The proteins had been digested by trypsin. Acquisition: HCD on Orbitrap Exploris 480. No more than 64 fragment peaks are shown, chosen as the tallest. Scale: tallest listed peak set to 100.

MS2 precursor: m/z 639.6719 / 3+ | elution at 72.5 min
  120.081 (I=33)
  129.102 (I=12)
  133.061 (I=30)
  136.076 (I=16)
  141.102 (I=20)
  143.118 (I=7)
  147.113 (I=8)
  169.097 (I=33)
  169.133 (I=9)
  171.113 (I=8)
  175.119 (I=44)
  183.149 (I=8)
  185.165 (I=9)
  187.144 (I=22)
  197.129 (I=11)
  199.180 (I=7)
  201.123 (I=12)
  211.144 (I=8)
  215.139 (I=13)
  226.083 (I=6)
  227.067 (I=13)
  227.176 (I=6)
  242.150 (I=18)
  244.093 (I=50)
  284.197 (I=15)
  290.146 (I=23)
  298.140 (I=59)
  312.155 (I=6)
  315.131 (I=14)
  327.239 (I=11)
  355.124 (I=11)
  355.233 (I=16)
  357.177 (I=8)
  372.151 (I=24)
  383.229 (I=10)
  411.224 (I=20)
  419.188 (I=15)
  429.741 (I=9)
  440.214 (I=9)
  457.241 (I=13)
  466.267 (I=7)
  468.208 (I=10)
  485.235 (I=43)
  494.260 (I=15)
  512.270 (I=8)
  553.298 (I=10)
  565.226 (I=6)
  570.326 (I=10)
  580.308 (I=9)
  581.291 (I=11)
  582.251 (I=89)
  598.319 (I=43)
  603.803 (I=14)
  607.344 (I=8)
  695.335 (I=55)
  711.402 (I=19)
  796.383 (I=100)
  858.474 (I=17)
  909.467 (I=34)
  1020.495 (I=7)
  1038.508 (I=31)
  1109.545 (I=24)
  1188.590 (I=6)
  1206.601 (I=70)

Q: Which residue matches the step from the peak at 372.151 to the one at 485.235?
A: It works out to 113.084, which fits leucine or isoleucine (L/I) (residue mass 113.084).

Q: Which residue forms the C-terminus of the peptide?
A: Arginine, R.

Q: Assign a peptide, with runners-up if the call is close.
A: DQAGLIIPAEITIYEDR, probability 99%

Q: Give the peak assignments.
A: 175.119 (y(1)); 290.146 (y(2)); 419.188 (y(3)); 582.251 (y(4)); 695.335 (y(5)); 796.383 (y(6)); 909.467 (y(7)); 1038.508 (y(8)); 1109.545 (y(9)); 1206.601 (y(10)); 603.803 (y(10)^2); 244.093 (b(2)); 315.131 (b(3)); 372.151 (b(4)); 485.235 (b(5)); 598.319 (b(6)); 711.402 (b(7)); 565.226 (y(4)-17); 1020.495 (y(8)-18); 1188.590 (y(10)-18); 226.083 (b(2)-18); 227.067 (b(2)-17); 355.124 (b(4)-17); 468.208 (b(5)-17); 580.308 (b(6)-18); 581.291 (b(6)-17); 457.241 (a(5)); 570.326 (a(6)); 141.102 (int(PA-28)); 143.118 (int(GL-28)); 169.097 (int(PA)); 171.113 (int(GL)); 183.149 (int(IP-28)); 187.144 (int(IT-28)); 197.129 (int(IT-18)); 199.180 (int(LI-28)); 211.144 (int(IP)); 215.139 (int(IT)); 227.176 (int(LI)); 242.150 (int(AGL)); 284.197 (int(GLI)); 298.140 (int(PAE)); 355.233 (int(AGLI)); 411.224 (int(IPAE)); 512.270 (int(PAEIT)); 136.076 (imm(Y))

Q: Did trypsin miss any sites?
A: No missed cleavages.